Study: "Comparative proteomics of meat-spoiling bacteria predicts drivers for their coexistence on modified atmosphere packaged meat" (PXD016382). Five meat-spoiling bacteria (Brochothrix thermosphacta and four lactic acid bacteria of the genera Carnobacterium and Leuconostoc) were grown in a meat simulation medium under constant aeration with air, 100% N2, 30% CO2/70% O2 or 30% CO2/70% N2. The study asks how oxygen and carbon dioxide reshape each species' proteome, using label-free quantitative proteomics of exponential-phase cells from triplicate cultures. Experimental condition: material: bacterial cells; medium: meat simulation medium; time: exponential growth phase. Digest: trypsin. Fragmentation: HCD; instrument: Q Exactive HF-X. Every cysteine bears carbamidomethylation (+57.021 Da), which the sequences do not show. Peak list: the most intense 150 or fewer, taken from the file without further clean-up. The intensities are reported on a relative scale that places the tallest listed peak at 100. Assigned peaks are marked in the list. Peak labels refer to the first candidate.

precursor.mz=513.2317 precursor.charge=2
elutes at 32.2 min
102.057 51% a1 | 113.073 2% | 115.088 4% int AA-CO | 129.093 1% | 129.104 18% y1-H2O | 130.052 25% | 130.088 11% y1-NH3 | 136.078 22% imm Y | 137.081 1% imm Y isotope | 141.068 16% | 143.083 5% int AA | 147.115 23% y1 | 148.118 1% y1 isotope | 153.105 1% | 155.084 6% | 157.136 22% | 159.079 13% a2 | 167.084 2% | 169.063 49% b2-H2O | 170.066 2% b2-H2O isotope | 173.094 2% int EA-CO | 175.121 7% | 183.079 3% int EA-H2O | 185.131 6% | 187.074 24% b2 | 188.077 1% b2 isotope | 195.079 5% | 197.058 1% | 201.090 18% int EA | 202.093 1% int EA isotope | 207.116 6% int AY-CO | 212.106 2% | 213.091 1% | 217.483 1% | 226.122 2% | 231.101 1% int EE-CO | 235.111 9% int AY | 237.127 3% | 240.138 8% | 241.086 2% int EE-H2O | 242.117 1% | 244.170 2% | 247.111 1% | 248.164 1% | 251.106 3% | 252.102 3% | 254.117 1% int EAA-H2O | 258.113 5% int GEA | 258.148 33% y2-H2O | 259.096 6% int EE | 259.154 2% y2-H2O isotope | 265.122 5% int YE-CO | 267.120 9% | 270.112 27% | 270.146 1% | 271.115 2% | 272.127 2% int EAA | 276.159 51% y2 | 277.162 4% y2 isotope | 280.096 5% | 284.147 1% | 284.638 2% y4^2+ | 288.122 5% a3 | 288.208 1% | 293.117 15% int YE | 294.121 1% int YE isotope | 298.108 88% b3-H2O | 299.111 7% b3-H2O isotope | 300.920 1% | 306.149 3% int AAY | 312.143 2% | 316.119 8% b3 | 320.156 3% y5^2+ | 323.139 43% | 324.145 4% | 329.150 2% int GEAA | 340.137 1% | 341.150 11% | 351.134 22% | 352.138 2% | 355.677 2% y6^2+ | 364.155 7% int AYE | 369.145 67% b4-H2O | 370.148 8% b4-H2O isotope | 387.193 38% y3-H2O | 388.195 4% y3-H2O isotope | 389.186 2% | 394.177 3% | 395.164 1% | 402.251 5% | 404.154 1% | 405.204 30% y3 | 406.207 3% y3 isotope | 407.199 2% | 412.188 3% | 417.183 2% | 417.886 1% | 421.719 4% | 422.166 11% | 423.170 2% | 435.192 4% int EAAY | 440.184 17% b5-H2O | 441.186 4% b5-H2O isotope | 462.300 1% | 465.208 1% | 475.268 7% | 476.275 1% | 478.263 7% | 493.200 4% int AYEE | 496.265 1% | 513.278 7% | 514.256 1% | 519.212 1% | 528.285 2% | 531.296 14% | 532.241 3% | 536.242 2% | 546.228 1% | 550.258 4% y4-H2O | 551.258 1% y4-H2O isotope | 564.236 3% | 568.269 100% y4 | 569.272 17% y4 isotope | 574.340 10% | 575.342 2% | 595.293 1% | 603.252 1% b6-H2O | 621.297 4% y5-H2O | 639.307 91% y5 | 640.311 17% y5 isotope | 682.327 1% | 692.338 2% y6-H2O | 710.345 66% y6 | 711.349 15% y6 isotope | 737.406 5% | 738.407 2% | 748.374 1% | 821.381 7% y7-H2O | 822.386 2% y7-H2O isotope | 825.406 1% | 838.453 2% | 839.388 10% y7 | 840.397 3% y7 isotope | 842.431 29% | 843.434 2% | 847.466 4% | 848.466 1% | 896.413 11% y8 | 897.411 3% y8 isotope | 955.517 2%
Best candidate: EGEAAYEEK
Reliability: 99%
Monoisotopic mass: 1024.4349 Da
Precursor mass error: +13.6 ppm
Explained intensity: 72%
Bonds covered: 8 of 8
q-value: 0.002
Observed mass: 1024.449 Da
Order not shown by the fragments: none